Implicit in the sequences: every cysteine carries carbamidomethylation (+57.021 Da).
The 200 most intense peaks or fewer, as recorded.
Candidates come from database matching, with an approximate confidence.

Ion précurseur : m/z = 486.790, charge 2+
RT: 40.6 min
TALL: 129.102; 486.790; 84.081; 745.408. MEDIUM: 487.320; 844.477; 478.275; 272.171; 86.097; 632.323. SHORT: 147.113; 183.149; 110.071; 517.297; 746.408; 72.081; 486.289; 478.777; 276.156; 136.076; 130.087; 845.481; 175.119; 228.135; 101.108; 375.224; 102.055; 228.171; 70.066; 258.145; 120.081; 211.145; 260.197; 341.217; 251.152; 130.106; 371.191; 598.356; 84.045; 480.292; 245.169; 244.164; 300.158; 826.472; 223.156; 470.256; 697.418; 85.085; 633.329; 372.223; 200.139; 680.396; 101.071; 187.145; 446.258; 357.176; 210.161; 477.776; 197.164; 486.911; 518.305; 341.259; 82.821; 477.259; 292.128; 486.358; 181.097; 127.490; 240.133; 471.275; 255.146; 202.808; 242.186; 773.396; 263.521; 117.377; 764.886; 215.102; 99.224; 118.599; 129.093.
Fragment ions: y1 +K at 147.113, y2 +E at 276.156, y3 +V at 375.224, y4 +A at 446.258, y5 +A at 517.297, y6 +D at 632.323, y7 +I at 745.408, y8 +V at 844.477, b2 +KV at 228.171, b3 +I at 341.259, b6 +DAA at 598.356, b7 +V at 697.418, b8 +E at 826.472, y1-H2O at 129.102, y1-NH3 at 130.087, y2-H2O at 258.145, b2-H2O at 210.161, b2-NH3 at 211.145, b7-NH3 at 680.396, a1 at 101.108, p-NH3^2 at 478.275, p^2 at 486.790, internal-IDA at 300.158, internal-DAAV at 357.176, internal-IDAA at 371.191, imm. V at 72.081, imm. E-H2O at 84.045, imm. K-NH3 at 84.081, imm. L/I at 86.097, imm. E at 102.055, imm. K-NH3+i at 85.085, y1-H2O+i at 130.106, p-NH3^2+i at 478.777, y5+i at 518.305, y6+i at 633.329, y7+i at 746.408, y8+i at 845.481
Candidate sequences:
1. KVIDAAVEK	very high, 99%
PTMs: none
Elemental formula: C43H77N11O14
Theoretical neutral mass: 971.5651 Da
Backbone bonds with an ion: 8 of 8
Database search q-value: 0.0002

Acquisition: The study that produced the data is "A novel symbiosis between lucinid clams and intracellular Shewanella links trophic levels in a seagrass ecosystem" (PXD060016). Sample conditions: organism: Loripes orbiculatus with symbionts (Candidatus Thiodiazotropha taylori, Shewanella sp.); material: gill tissue; setting: intertidal seagrass sediment. Enzymatic digestion was performed using trypsin. Fragmentation by HCD; spectra measured on Q Exactive HF.